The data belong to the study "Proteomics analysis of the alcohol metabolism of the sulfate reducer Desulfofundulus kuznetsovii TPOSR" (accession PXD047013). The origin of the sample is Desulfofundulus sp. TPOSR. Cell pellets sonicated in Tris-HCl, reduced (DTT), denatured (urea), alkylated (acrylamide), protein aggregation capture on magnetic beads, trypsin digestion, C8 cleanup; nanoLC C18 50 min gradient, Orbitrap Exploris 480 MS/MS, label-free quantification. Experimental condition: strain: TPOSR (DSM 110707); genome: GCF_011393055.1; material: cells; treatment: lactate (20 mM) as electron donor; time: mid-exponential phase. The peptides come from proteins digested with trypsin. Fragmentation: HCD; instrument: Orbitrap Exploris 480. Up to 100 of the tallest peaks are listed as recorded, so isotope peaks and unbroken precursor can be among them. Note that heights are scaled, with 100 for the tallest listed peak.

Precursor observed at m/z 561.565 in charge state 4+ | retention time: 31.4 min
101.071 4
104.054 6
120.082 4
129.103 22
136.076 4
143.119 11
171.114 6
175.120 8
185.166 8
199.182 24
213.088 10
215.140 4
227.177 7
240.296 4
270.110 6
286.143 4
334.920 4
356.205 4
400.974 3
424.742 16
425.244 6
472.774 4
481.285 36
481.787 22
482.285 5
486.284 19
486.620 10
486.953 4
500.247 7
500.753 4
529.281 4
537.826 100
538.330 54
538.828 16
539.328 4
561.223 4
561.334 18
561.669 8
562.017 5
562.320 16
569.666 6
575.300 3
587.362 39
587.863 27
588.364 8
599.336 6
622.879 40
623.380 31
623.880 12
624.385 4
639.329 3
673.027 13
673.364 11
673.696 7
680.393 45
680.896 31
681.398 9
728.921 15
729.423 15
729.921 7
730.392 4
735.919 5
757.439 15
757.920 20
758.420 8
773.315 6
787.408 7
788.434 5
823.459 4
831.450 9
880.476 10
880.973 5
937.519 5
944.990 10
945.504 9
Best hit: LIKEDMGPDAVIIGSYRLPR
Confidence: high
Alternative assignments: none
Molecular formula: C100H167N27O29S
Bond coverage: 13 of 19
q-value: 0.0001
Protein match: Flagellar biosynthesis protein FlhF (SAMN02745219_01568, A0A1M6FVQ5)
Measured neutral mass: 2242.231 Da
Residues the ladder does not order: G14-P19
Fragment matches:
104.05: imm. M
136.08: imm. Y
143.12: internal AV-CO
171.11: internal AV
175.12: y1
199.18: a2
213.09: internal PD
227.18: b2
270.11: internal GPD
286.14: internal DAV
424.74: y7^2+
425.24: y7^2+ isotope
472.77: y8-NH3^2+
481.29: y8^2+
481.79: y8^2+ isotope
482.29: y8^2+ 2nd isotope
486.28: y13^3+
486.62: y13^3+ isotope
486.95: y13^3+ 2nd isotope
500.25: b9^2+
500.75: b9^2+ isotope
537.83: y9^2+
538.33: y9^2+ isotope
538.83: y9^2+ 2nd isotope
539.33: y9^2+ 3rd isotope
587.36: y10^2+
587.86: y10^2+ isotope
588.36: y10^2+ 2nd isotope
599.34: b5
622.88: y11^2+
623.38: y11^2+ isotope
623.88: y11^2+ 2nd isotope
624.39: y11^2+ 3rd isotope
673.03: y18^3+
673.36: y18^3+ isotope
673.70: y18^3+ 2nd isotope
680.39: y12^2+
680.90: y12^2+ isotope
681.40: y12^2+ 2nd isotope
728.92: y13^2+
729.42: y13^2+ isotope
729.92: y13^2+ 2nd isotope
730.39: b6
757.44: y14^2+
787.41: b7
831.45: y7-NH3
880.48: y16^2+
880.97: y16^2+ isotope
944.99: y17^2+